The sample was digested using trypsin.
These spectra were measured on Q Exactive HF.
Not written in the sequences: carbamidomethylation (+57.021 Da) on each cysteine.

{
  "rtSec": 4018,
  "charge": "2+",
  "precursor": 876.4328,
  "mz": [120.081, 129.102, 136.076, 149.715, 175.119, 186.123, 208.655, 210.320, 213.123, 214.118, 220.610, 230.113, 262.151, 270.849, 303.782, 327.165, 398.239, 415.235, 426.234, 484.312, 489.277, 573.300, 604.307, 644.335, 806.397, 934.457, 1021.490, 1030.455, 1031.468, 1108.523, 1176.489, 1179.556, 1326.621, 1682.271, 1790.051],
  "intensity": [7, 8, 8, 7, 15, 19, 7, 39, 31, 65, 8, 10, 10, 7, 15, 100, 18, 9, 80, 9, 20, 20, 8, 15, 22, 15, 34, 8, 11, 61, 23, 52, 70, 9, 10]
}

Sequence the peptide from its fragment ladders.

With m/z 876.4328 and charge 2+, the precursor has a neutral mass of 1750.851 Da.

y series, C-terminal residue first, counted from water plus a proton (19.018):
y1 175.119: +156.101 = R
y2 262.151: +87.032 = S
y4 489.277: +227.126 = a gap that fits A + R, or L/I + N, or Q + V (order open)
y5 604.307: +115.030 = D
y7 806.397: +202.090 = a gap that fits A + M, or T + T (order open)
y8 934.457: +128.060 = Q
y9 1021.490: +87.033 = S
y10 1108.523: +87.033 = S
y11 1179.556: +71.033 = A
y12 1326.621: +147.065 = F
From the last y ion to the intact peptide (MH+): 425.24 = a gap, not read here

b series (read from the N-terminus; start 1.007, a proton):
b ion 213.123: +212.116 = a gap, not read here
b ion 327.165: +114.042 = N
b ion 426.234: +99.069 = V
b ion 573.300: +147.066 = F
b ion 644.335: +71.035 = A

From these steps alone: <gap 212.116>NVFASSQ<gap 202.090>D<gap 227.126>SR.

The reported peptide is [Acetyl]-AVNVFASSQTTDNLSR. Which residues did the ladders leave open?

[Acetyl]-AV weighs 212.116, for the gap of 212.116.
TT weighs 202.095, for the gap of 202.090.
NL weighs 227.127, for the gap of 227.126.
Its calculated mass is 1750.849 Da, and the precursor gives 1750.851.

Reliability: 99%
Ion assignments: b(3) at 327.165; b(4) at 426.234; y(12) at 1326.621; VN internal at 214.118; y(10) at 1108.523; y(11) at 1179.556; y(9) at 1021.490; b(2) at 213.123; y(7) at 806.397; b(5) at 573.300; y(4) at 489.277; VN-CO internal at 186.123; a(4) at 398.239; b(6) at 644.335; y(1) at 175.119; y(8) at 934.457; QT internal at 230.113; y(2) at 262.151; y(5) at 604.307; imm. F at 120.081